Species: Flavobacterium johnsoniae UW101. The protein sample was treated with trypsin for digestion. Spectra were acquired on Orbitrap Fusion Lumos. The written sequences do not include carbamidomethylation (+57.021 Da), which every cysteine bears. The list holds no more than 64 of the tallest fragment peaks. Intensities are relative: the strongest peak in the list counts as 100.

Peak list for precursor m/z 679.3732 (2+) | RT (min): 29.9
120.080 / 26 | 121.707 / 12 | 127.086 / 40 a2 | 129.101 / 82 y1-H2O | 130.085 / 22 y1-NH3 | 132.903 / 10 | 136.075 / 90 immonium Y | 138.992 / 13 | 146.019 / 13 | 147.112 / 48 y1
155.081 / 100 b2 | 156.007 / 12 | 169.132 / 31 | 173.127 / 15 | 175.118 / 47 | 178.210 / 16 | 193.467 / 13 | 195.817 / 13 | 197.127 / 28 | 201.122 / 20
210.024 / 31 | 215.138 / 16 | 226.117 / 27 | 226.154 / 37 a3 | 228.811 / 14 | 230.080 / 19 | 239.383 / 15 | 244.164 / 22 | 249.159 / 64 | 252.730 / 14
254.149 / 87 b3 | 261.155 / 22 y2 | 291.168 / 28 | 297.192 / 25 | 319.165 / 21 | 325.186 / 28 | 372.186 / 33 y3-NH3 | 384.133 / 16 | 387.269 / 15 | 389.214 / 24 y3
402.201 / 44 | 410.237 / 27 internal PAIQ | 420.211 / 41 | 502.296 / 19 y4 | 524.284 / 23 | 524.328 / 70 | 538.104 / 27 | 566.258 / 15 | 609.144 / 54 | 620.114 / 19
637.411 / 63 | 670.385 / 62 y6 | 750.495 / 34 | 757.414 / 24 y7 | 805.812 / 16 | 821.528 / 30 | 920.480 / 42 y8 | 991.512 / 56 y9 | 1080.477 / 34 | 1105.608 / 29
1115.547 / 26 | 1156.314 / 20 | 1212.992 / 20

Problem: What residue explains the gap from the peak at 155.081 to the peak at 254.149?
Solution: The gap equals 99.068 and corresponds to valine (V), which has a residue mass of 99.068.

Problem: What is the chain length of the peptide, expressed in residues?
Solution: Its length is 13 residues.

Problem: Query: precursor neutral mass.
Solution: Result 1356.732 Da; calc: (m/z − 1.00728) × 2.

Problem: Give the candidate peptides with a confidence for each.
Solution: GPVIAYSPAIQNK
Estimated confidence: 99%
Next best: none

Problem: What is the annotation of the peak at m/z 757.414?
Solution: The peak at m/z 757.414 belongs to y7, i.e. the last 7 residues (SPAIQNK), charge 1+.